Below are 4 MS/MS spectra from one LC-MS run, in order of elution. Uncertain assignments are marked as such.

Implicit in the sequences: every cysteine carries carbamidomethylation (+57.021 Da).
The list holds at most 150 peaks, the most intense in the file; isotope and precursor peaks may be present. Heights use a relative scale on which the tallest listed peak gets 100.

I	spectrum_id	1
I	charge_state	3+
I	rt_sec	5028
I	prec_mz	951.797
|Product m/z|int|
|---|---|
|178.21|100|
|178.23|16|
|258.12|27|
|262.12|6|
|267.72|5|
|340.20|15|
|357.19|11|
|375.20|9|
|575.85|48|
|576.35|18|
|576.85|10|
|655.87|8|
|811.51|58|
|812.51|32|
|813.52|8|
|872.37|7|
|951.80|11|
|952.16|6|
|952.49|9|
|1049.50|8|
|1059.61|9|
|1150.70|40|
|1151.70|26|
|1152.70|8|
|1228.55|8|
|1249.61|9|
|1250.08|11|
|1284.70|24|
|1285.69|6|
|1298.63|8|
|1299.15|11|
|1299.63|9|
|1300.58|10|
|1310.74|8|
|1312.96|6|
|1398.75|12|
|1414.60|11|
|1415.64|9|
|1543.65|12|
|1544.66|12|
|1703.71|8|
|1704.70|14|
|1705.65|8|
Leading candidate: AWVWNTHADFADECPK[GG]PELLAIR
Posterior probability: 90%
Chemical formula: C129H189N35O37S; From protein: Ran-specific GTPase-activating protein (RANBP1, P43487); Protein positions: 119-141
Ion assignments:
- y(7), 811.51
- y(9) +PK[GG], 1150.70
- y(9)(2+), 575.85
- y(10) +C, 1310.74
- y(10)(2+), 655.87
- y(21)(2+), 1298.63
- b(2) +AW, 258.12
- b(3) +V, 357.19
- b(10), 1228.55
- b(12) +AD, 1414.60
- b(13) +E, 1543.65
- b(14) +C, 1703.71
- p(3+), 951.80
- internal PK[GG], 340.20
- y(9)(2+)+i, 576.35
- y(9)(2+)+2i, 576.85
- y(7)+i, 812.51
- y(7)+2i, 813.52
- y(9)+i, 1151.70
- y(9)+2i, 1152.70
- b(13)+i, 1544.66
- b(14)+i, 1704.70

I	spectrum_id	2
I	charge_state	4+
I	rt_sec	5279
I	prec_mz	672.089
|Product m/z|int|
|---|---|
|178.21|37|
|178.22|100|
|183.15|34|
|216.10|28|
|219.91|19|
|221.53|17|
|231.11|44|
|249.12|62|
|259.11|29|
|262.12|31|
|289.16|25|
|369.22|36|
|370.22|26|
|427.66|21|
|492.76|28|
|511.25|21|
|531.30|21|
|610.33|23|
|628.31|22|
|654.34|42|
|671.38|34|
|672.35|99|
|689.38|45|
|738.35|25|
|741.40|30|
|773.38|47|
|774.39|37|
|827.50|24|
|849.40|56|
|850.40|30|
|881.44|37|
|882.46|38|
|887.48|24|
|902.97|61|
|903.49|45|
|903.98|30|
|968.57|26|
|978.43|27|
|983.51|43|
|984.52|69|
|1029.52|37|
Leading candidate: EFEFSQLPLKVEFLECSAK[GG]GGR
Posterior probability: 90%
Chemical formula: C120H185N31O37S; From protein: Signal recognition particle receptor subunit beta (SRPRB, Q9Y5M8); Protein positions: 231-252
Ion assignments:
- y(3) +GGR, 289.16
- y(4) +K[GG], 531.30
- y(6) +SA, 689.38
- y(7) +C, 849.40
- y(8) +E, 978.43
- y(15)(2+), 902.97
- b(10)(2+), 610.33
- b(2)-18, 259.11
- a(2), 249.12

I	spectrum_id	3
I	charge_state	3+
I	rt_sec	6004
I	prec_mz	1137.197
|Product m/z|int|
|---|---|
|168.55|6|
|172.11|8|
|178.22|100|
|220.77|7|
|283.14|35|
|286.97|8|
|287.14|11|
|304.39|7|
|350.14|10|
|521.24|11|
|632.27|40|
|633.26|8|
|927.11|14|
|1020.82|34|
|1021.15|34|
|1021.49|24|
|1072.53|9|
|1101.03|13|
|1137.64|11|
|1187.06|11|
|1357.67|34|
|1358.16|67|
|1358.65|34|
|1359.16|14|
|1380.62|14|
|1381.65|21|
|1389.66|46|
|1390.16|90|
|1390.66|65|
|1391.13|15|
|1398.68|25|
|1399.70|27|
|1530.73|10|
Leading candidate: FSDPGQPM[Oxidation]SFVLEFHFEPNDYFTNSVLTK
Posterior probability: 60%
Ion assignments:
- y(12), 1398.68
- y(18)(2+), 1101.03
- y(23)(2+), 1389.66
- y(26)(2+) +PGQ, 1530.73
- y(26)(3+), 1020.82
- b(3) +FSD, 350.14
- b(6) +PGQ, 632.27
- y(12)-17, 1381.65
- y(23)-64(2+), 1357.67
- internal PGQ, 283.14
- y(26)(3+)+i, 1021.15
- y(26)(3+)+2i, 1021.49
- y(23)-64(2+)+i, 1358.16
- y(23)-64(2+)+2i, 1358.65
- y(23)-64(2+)+3i, 1359.16
- y(23)(2+)+i, 1390.16
- y(23)(2+)+2i, 1390.66

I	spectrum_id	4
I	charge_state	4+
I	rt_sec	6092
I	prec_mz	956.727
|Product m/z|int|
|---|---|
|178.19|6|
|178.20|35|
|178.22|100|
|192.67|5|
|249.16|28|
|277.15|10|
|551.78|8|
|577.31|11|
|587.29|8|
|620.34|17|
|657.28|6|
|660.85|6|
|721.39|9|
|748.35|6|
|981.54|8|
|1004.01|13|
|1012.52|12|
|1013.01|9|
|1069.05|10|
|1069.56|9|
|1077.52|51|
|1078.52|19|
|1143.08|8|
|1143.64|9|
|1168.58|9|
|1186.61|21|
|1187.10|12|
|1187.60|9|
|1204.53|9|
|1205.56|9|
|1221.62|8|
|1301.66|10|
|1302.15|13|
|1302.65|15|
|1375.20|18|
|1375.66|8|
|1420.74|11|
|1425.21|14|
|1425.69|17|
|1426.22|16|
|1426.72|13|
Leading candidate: YIENLDNITFTESFLSSK[GG]DHGGFLFITPTFQK
Posterior probability: 90%
Chemical formula: C177H259N41O54; From protein: Zinc finger FYVE domain-containing protein 16 (ZFYVE16, Q7Z3T8); Protein positions: 1130-1161
Ion assignments:
- y(5), 620.34
- y(6) +T, 721.39
- y(8) +FI, 981.54
- y(17)(2+), 1012.52
- y(18)(2+) +L, 1069.05
- y(24)(2+), 1425.21
- b(2) +YI, 277.15
- b(6), 748.35
- y(17)-17(2+), 1004.01
- a(2), 249.16
- y(17)(2+)+i, 1013.01
- y(18)(2+)+i, 1069.56

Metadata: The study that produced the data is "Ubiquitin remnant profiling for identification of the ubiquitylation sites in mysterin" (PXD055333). Taxonomy: Homo sapiens. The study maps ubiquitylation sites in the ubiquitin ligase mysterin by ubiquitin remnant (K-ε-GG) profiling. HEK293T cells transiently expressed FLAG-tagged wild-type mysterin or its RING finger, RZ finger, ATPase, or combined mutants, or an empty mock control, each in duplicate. HEK293T lysates trypsin-digested; K-ε-GG ubiquitin remnant peptides enriched (PTMScan kit); EASY-nLC 1200 C18 120-min gradient; Orbitrap Fusion Lumos DDA, HCD 30%. Conditions of this sample: strain: HEK293T; material: cells; genotype: mysterin RING finger and RZ finger mutant (H4014N/H4509A) overexpression; extract: K-ε-GG ubiquitin remnant peptide enrichment. The digesting enzyme was trypsin. Instrument = Orbitrap Fusion Lumos; fragmentation = HCD.